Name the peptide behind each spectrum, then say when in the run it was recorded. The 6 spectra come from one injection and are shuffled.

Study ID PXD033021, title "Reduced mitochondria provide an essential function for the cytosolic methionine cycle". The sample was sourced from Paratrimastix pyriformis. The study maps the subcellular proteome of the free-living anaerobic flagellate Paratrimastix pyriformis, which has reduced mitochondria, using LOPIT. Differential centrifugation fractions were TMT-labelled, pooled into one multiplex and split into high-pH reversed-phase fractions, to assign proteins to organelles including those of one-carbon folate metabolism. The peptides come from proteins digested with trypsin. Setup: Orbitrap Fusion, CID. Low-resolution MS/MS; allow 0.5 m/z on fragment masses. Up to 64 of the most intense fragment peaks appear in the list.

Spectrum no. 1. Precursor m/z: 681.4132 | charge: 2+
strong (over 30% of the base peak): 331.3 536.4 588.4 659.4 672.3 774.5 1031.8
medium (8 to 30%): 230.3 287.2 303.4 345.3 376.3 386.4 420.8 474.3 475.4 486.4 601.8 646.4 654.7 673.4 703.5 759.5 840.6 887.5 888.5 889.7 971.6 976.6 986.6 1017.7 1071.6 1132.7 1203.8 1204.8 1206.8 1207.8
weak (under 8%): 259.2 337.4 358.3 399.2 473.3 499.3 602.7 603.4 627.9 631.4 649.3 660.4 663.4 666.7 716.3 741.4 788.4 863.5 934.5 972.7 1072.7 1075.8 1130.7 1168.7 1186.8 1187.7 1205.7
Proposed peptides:
#1 [+229.1629]-GVSWDLVK[+229.1629] (99%)
Annotated peaks: 376.3 = y1 +K[+229.1629]; 475.4 = y2 +V; 588.4 = y3 +L; 703.5 = y4 +D; 976.6 = y6 +SW; 287.2 = b1 +[+229.1629]-G; 386.4 = b2 +V; 473.3 = b3 +S; 659.4 = b4 +W; 774.5 = b5 +D; 887.5 = b6 +L; 986.6 = b7 +V; 259.2 = a1; 631.4 = a4; 672.3 = precursor-H2O 2+; 660.4 = b4 isotope
Elution time: 108.0 minutes

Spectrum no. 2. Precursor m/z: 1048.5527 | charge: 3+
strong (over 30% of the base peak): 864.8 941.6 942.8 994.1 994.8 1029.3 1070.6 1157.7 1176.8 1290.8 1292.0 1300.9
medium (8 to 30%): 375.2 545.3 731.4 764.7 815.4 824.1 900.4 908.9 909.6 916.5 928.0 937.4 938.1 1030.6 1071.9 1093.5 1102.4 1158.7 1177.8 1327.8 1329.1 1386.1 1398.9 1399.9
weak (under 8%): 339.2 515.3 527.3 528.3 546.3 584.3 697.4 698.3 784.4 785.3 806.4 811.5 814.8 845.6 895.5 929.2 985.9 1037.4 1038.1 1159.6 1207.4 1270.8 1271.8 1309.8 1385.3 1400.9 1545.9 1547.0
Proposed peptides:
#1 [+229.1629]-ALNGAEMIFNPSATVAGLSEPLWGIEAR (99%)
Annotated peaks: 375.2 = y3 +EAR; 545.3 = y5 +GI; 731.4 = y6 +W; 941.6 = y8 +PL; 1070.6 = y9 +E; 1157.7 = y10 +S; 1270.8 = y11 +L; 1327.8 = y12 +G; 1398.9 = y13 +A; 916.5 = b7; 1176.8 = b9 +IF; 1290.8 = b10 +N; 1545.9 = b13 +PSA; 824.1 = b14 2+ +T; 908.9 = b16 2+ +VA; 937.4 = b17 2+ +G; 994.1 = b18 2+ +L; 1102.4 = b20 2+ +SE; 1207.4 = b22 2+ +PL; 1329.1 = b24 2+ +WG; 1385.3 = b25 2+ +I; 527.3 = y5-H2O; 1309.8 = y12-H2O; 864.8 = b15-H2O 2+; 546.3 = y5 isotope; 1177.8 = b9 isotope; 1271.8 = y11 isotope; 1292.0 = b10 isotope; 1399.9 = y13 isotope
Elution time: 175.9 minutes

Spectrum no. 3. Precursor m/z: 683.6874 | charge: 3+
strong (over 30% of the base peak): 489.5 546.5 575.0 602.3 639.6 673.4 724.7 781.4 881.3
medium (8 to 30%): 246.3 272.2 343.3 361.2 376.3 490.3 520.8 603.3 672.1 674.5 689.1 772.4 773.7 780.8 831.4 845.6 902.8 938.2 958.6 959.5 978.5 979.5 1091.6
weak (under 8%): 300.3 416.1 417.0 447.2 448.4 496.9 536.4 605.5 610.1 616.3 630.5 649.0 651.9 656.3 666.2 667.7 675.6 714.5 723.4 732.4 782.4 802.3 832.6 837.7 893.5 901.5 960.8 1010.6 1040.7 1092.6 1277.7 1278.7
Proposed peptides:
#1 [+229.1629]-DGGSGEVFLGEVAIQDAR (99%)
Annotated peaks: 246.3 = y2 +AR; 361.2 = y3 +D; 489.5 = y4 +Q; 602.3 = y5 +I; 673.4 = y6 +A; 772.4 = y7 +V; 901.5 = y8 +E; 958.6 = y9 +G; 536.4 = y10 2+ +L; 610.1 = y11 2+ +F; 732.4 = b6; 831.4 = b7 +V; 978.5 = b8 +F; 1091.6 = b9 +L; 546.5 = b9 2+; 575.0 = b10 2+ +G; 1277.7 = b11 +E; 639.6 = b11 2+; 689.1 = b12 2+ +V; 724.7 = b13 2+ +A; 780.8 = b14 2+ +I; 902.8 = b16 2+ +QD; 938.2 = b17 2+ +A; 656.3 = y6-NH3; 630.5 = b11-H2O 2+; 893.5 = b16-H2O 2+; 490.3 = y4 isotope; 674.5 = y6 isotope; 832.6 = b7 isotope; 959.5 = y9 isotope; 979.5 = b8 isotope; 1092.6 = b9 isotope
Elution time: 117.2 minutes

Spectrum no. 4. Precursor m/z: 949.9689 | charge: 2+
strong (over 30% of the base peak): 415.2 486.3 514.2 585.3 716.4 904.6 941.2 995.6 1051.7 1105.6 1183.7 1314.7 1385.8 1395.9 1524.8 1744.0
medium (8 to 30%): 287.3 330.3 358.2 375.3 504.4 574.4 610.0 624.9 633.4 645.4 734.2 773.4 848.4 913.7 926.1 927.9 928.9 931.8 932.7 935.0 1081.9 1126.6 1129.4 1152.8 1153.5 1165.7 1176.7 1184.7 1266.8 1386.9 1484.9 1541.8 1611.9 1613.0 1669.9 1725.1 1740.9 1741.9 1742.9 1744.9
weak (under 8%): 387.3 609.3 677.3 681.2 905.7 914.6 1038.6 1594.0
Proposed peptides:
#1 [+229.1629]-GAGVAMGMFNTEESIR (99%)
Annotated peaks: 375.3 = y3 +SIR; 504.4 = y4 +E; 633.4 = y5 +E; 848.4 = y7 +NT; 995.6 = y8 +F; 1126.6 = y9 +M; 1183.7 = y10 +G; 1314.7 = y11 +M; 1385.8 = y12 +A; 1484.9 = y13 +V; 1541.8 = y14 +G; 287.3 = b1 +[+229.1629]-G; 358.2 = b2 +A; 415.2 = b3 +G; 514.2 = b4 +V; 585.3 = b5 +A; 716.4 = b6 +M; 773.4 = b7 +G; 904.6 = b8 +M; 1051.7 = b9 +F; 1165.7 = b10 +N; 1266.8 = b11 +T; 1395.9 = b12 +E; 1524.8 = b13 +E; 1611.9 = b14 +S; 1725.1 = b15 +I; 1594.0 = b14-H2O; 330.3 = a2; 387.3 = a3; 486.3 = a4 or y4-H2O; 734.2 = y6 or y13-H2O 2+; 941.2 = precursor-H2O 2+; 905.7 = b8 isotope; 1184.7 = y10 isotope; 1386.9 = y12 isotope
Elution time: 108.0 minutes

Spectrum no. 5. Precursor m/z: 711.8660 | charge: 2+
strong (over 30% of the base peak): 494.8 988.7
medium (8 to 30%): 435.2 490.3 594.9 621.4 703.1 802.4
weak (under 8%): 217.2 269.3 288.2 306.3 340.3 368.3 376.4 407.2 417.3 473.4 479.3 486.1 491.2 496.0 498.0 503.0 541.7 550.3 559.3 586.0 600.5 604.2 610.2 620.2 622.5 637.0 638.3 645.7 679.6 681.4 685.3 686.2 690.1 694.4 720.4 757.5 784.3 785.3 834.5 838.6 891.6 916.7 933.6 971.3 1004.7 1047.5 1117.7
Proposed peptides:
#1 FSAEPGNVMNK[+229.1629] (99%)
Annotated peaks: 376.4 = y1 +K[+229.1629]; 490.3 = y2 +N; 621.4 = y3 +M; 720.4 = y4 +V; 834.5 = y5 +N; 891.6 = y6 +G; 988.7 = y7 +P; 494.8 = y7 2+; 559.3 = y8 2+ +E; 594.9 = y9 2+ +A; 435.2 = b4; 802.4 = b8; 933.6 = b9 +M; 1047.5 = b10 +N; 217.2 = b2-H2O; 288.2 = b3-H2O; 417.3 = b4-H2O; 785.3 = b8-NH3; 407.2 = a4; 703.1 = precursor-H2O 2+; 491.2 = y2 isotope; 622.5 = y3 isotope
Elution time: 72.6 minutes

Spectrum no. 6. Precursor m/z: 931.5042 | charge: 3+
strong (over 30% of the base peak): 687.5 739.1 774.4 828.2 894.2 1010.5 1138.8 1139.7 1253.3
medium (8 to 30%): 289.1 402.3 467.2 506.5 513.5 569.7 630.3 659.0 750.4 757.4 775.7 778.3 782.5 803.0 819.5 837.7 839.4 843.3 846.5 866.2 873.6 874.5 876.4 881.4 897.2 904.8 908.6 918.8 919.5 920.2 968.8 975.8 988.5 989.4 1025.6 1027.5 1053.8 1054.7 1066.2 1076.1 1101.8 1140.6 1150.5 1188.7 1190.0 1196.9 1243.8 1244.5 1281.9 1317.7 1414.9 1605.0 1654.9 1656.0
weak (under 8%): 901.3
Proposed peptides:
#1 [+229.1629]-LYPFFQLPQLQSLDVSGNNIGGR (99%)
Annotated peaks: 289.1 = y3 +GGR; 402.3 = y4 +I; 687.5 = y7 +GNN; 774.4 = y8 +S; 873.6 = y9 +V; 988.5 = y10 +D; 1101.8 = y11 +L; 1188.7 = y12 +S; 659.0 = y13 2+ +Q; 1654.9 = y16 +PQL; 828.2 = y16 2+; 506.5 = b2 +[+229.1629]-LY; 1025.6 = b6; 1138.8 = b7 +L; 739.1 = b10 2+ +PQL; 1605.0 = b11 +Q; 803.0 = b11 2+; 846.5 = b12 2+ +S; 1010.5 = b15 2+ +LDV; 1053.8 = b16 2+ +S; 837.7 = b12-H2O 2+; 894.2 = b13-H2O 2+; 1243.8 = b20-H2O 2+; 874.5 = y9 isotope; 1139.7 = b7 isotope; 1656.0 = y16 isotope
Elution time: 170.7 minutes